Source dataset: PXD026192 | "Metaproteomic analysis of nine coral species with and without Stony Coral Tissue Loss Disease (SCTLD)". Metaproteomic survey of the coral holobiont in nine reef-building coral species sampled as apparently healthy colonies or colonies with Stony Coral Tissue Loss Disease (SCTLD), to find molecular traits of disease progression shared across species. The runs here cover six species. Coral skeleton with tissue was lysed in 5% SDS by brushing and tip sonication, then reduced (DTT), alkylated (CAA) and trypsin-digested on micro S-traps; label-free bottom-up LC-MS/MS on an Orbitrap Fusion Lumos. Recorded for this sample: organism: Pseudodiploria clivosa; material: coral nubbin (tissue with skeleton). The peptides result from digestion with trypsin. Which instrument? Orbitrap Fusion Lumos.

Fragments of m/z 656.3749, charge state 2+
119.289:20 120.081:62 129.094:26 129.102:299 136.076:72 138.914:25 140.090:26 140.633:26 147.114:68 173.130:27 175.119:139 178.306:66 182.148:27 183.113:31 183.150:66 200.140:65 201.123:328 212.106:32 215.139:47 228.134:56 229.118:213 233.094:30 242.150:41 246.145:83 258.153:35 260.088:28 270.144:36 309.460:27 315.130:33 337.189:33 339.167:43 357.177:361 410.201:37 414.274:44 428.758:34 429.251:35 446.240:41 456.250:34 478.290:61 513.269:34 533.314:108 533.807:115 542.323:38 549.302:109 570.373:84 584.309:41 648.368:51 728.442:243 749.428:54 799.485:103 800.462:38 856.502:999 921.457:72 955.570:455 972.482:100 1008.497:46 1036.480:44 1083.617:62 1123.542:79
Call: DIQVGAASGPLKR
Est. probability: 99%
Other candidates: nothing close
Calculated monoisotopic mass: 1310.7306 Da
Intensity explained: 65%
Precursor neutral mass: 1310.735 Da
Peak labels: 175.119 [y_1] | 200.140 [internal QV-CO] | 201.123 [a_2] | 228.134 [internal QV] | 229.118 [b_2] | 242.150 [internal IQ] | 339.167 [b_3-H2O] | 357.177 [b_3] | 428.758 [y_9^2] | 456.250 [b_4] | 478.290 [y_10^2] | 513.269 [b_5] | 533.314 [y_11-H2O^2] | 533.807 [y_11-NH3^2] | 542.323 [y_11^2] | 570.373 [y_5] | 584.309 [b_6] | 728.442 [y_7] | 799.485 [y_8] | 856.502 [y_9] | 955.570 [y_10] | 1083.617 [y_11]